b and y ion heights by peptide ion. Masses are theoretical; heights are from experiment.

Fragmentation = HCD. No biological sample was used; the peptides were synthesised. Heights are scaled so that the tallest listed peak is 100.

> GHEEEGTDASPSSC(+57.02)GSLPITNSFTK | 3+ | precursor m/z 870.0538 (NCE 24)
147.113	1	y1
195.088	2	b2
248.160	2	y2
324.130	1	b3
395.229	2	y3
428.159	1	b8 2+
453.173	2	b4
454.248	27	y8 2+
463.678	2	b9 2+
482.261	3	y4
507.194	3	b10 2+
510.790	4	y9 2+
555.720	1	b11 2+
582.215	3	b5
582.817	1	y11 2+
596.304	4	y5
599.236	2	b12 2+
639.237	2	b6
642.752	1	b13 2+
662.832	2	y12 2+
697.352	12	y6
706.348	2	y13 2+
722.768	2	b14 2+
740.285	4	b7
749.864	1	y14 2+
751.278	5	b15 2+
794.794	10	b16 2+
798.390	40	y15 2+
810.436	3	y7
841.906	7	y16 2+
851.336	11	b17 2+
855.312	6	b8
877.425	1	y17 2+
899.863	1	b18 2+
907.488	100	y8
926.349	13	b9
934.938	1	y18 2+
956.405	1	b19 2+
1006.929	1	b20 2+
1013.381	35	b10
1020.572	9	y9
1063.950	1	b21 2+
1078.494	1	y21 2+
1107.466	1	b22 2+
1107.604	5	y10
1110.433	1	b11
1164.626	12	y11
1181.000	1	b23 2+
1197.465	3	b12
1284.497	2	b13
1324.657	4	y12
1411.689	2	y13
1444.528	1	b14
1498.721	1	y14
1501.550	1	b15
1588.582	2	b16
1595.773	2	y15
1701.666	4	b17

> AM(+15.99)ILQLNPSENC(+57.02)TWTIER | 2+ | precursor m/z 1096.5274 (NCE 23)
175.119	7	y1
219.080	6	b2
304.162	21	y2
332.164	18	b3
417.246	14	y3
445.248	23	b4
518.293	22	y4
573.307	24	b5
686.391	46	b6
704.373	9	y5
800.433	60	b7
805.420	4	y6
874.407	6	y14 2+
897.486	2	b8
930.949	12	y15 2+
965.451	7	y7
984.518	1	b9
987.491	7	y16 2+
1079.494	19	y8
1113.561	6	b10
1208.536	5	y9
1227.604	1	b11
1295.568	5	y10
1387.634	3	b12
1392.621	100	y11
1488.682	4	b13
1506.664	37	y12
1619.748	11	y13
1674.761	4	b14
1747.807	5	y14

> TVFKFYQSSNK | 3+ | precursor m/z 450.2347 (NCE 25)
147.113	2	y1
201.123	21	b2
218.114	1	y4 2+
261.156	2	y2
282.143	1	y5 2+
348.188	3	y3
348.192	3	b3
363.674	1	y6 2+
393.713	1	b6 2+
435.220	12	y4
437.209	1	y7 2+
457.742	1	b7 2+
476.287	1	b4
501.256	14	y8 2+
501.258	14	b8 2+
563.278	5	y5
574.790	100	y9 2+
623.355	1	b5
624.325	9	y10 2+
726.342	8	y6
786.419	1	b6
873.410	25	y7
914.477	1	b7
1001.505	1	y8
1001.509	1	b8
1148.573	1	y9

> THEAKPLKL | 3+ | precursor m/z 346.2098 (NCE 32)
132.102	14	y1
235.670	27	y4 2+
239.114	100	b2
260.197	58	y2
332.674	4	b6 2+
368.156	78	b3
373.281	14	y3
389.216	2	b7 2+
439.194	16	b4
468.287	2	y8 2+
470.334	25	y4
567.289	3	b5
669.466	2	y6

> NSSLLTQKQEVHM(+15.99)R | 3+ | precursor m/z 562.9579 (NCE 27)
175.119	2	y1
202.082	31	b2
230.110	3	y3 2+
279.644	4	y4 2+
289.114	5	b3
322.154	4	y2
402.198	3	b4
408.195	2	y6 2+
459.213	10	y3
472.243	5	y7 2+
500.775	1	b9 2+
515.282	2	b5
536.272	12	y8 2+
558.282	7	y4
565.296	2	b10 2+
586.796	48	y9 2+
643.338	62	y10 2+
687.324	7	y5
699.880	46	y11 2+
743.396	100	y12 2+
744.389	10	b7
786.912	30	y13 2+
815.383	6	y6
943.478	3	y7
1071.536	1	y8
1129.585	2	b10
1172.584	1	y9

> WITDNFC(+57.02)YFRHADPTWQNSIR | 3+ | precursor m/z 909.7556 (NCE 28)
175.119	6	y1
300.171	17	b2
401.218	3	b3
501.262	5	y8 2+
516.245	4	b4
617.337	3	y5
770.843	3	b11 2+
806.362	5	b12 2+
814.408	9	y13 2+
863.875	16	b13 2+
975.955	15	y15 2+
1001.516	70	y8
1049.489	13	y16 2+
1106.511	19	y17 2+
1116.543	9	y9
1164.024	14	y18 2+
1187.580	4	y10
1214.548	100	y19 2+
1271.090	13	y20 2+

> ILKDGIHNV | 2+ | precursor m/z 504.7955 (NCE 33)
118.086	4	y1
227.175	24	b2
232.129	21	y2
369.188	50	y3
389.235	9	b7 2+
391.711	30	y7 2+
446.256	9	b8 2+
448.253	24	y8 2+
470.297	3	b4
482.272	5	y4
527.319	4	b5
539.294	21	y5
640.403	5	b6
654.321	52	y6
777.462	10	b7
782.416	100	y7
895.500	33	y8